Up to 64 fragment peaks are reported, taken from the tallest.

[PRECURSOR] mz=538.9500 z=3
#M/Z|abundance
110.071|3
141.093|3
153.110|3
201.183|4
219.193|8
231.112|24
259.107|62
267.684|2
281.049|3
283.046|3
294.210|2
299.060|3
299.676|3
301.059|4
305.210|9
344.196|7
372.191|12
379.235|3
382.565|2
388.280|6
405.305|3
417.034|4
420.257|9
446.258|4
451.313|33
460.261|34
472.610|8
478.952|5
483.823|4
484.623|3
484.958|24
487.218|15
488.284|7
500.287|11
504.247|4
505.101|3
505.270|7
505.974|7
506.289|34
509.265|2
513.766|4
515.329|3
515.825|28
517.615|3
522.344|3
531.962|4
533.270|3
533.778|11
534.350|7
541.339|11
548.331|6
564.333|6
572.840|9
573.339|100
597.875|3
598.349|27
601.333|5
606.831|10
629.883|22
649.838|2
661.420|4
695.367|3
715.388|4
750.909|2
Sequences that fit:
1) [+42.0106]-S[+79.9663]FIDK[+304.2054]M[+15.9949]K[+304.2054], secure
Mods: acetylation on the N-terminus, phosphorylation on S1, an iTRAQ 8-plex tag on K5, oxidation on M6 and an iTRAQ 8-plex tag on K7
Precursor mass error: -4.2 ppm
Intensity explained: 66%
Bond coverage: 5 of 6
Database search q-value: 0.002
Annotation: y4^2 = 573.339; b2-H3PO4 = 259.107; b5-H3PO4^2 = 460.261; p-H3PO4^3 = 506.289; y1 = 451.313; y3^2 = 515.825; y2 = 598.349; y5^2 = 629.883; b4-H3PO4 = 487.218; b3-H3PO4 = 372.191; y4-CH4SO^2 = 541.339; b6-H3PO4^2 = 533.778; cleaved tag = 305.210; y5^3 = 420.257; y2-CH4SO = 534.350; DK[+304.2054] internal = 548.331; y4-H2O^2 = 564.333; y3-CH4SO^2 = 483.823; p-NH3^3 = 533.270; y2^2 = 299.676; p-CH4SO^3 = 517.615; DK[+304.2054]M[+15.9949] internal = 695.367

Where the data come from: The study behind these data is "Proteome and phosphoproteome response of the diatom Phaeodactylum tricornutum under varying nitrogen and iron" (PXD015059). Sample origin: Phaeodactylum tricornutum. The peptides come from proteins digested with trypsin. Which instrument? LTQ Orbitrap Velos.